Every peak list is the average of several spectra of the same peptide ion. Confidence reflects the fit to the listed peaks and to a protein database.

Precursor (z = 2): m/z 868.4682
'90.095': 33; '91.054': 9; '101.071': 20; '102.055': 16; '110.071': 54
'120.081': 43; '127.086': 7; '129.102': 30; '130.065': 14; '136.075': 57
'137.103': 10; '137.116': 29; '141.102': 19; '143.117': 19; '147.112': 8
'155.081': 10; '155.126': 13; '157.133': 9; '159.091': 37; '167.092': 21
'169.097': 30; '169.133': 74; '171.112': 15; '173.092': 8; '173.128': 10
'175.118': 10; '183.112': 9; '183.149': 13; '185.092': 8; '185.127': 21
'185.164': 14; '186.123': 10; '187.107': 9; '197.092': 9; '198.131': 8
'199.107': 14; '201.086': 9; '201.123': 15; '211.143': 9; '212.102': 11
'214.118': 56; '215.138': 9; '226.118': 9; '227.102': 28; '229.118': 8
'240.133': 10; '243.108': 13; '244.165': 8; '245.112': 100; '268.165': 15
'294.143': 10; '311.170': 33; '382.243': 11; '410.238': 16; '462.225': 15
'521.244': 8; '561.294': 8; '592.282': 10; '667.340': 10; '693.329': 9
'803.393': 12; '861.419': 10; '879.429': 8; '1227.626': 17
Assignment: VNPVVPEVVNQVC[Carbamidomethyl]FK[Label:13C(6)15N(2)]
How sure: very high
Bonds covered: 8 of 14 | Organism: Escherichia coli
Annotation: immonium Q 101.071; immonium E 102.055; immonium F 120.081; y1-H2O 137.116; y1 155.126; a2 186.123; b2-NH3 197.092; b2 214.118; b3-NH3 294.143; b3 311.170; a4 382.243; b4 410.238; y3 462.225; y4 561.294; internal PEVVNQ 667.340; y6 803.393; y10 1227.626

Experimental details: The sample originates from Escherichia coli. Peptides were fragmented with HCD.